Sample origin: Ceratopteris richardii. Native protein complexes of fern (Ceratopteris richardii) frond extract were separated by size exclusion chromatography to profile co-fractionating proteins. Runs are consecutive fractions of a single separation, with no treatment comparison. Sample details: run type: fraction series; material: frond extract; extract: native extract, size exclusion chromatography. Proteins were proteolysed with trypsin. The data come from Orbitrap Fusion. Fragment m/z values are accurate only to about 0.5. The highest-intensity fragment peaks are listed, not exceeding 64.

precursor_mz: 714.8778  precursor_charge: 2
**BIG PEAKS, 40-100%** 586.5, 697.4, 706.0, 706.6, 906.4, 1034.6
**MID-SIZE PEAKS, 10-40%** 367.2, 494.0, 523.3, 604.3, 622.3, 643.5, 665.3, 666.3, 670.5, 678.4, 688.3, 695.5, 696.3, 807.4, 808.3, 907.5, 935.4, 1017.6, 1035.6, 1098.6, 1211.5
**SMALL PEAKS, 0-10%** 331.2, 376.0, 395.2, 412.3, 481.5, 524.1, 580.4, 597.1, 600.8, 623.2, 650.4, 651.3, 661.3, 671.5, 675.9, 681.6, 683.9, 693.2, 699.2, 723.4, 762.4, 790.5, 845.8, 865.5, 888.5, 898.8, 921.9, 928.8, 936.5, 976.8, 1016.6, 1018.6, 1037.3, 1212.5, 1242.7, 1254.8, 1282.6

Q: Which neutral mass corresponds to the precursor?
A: Evaluating 2 × (m/z − 1.00728) gives 1427.741 Da.

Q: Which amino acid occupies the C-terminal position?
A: K = lysine.

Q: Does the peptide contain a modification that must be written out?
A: No, there is none to report.

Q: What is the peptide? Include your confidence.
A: VSAHQVTPDYIAK
Match confidence: secure

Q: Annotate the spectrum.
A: 331.2 = y3 | 494.0 = y4 | 807.4 = y7 | 906.4 = y8 | 1034.6 = y9 | 586.5 = y10²⁺ | 1242.7 = y11 | 665.3 = y12²⁺ | 395.2 = b4 | 523.3 = b5 | 622.3 = b6 | 723.4 = b7 | 935.4 = b9 | 1098.6 = b10 | 1211.5 = b11 | 1282.6 = b12 | 688.3 = y6-H2O | 790.5 = y7-NH3 | 888.5 = y8-H2O | 1016.6 = y9-H2O | 604.3 = b6-H2O | 367.2 = a4 | 706.0 = parent-H2O²⁺ | 524.1 = b5 13C | 623.2 = b6 13C | 808.3 = y7 13C | 907.5 = y8 13C | 936.5 = b9 13C | 1035.6 = y9 13C | 1212.5 = b11 13C

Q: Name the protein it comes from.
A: Tyrosinase copper-binding domain-containing protein (KP509_24G040700, A0A8T2RX05), residues 62 to 74.

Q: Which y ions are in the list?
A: y3, y4, y7, y8, y9, y10, y11 and y12.

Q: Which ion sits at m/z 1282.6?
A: The ion b12 accounts for m/z 1282.6: the first 12 residues (VSAHQVTPDYIA), charge 1+.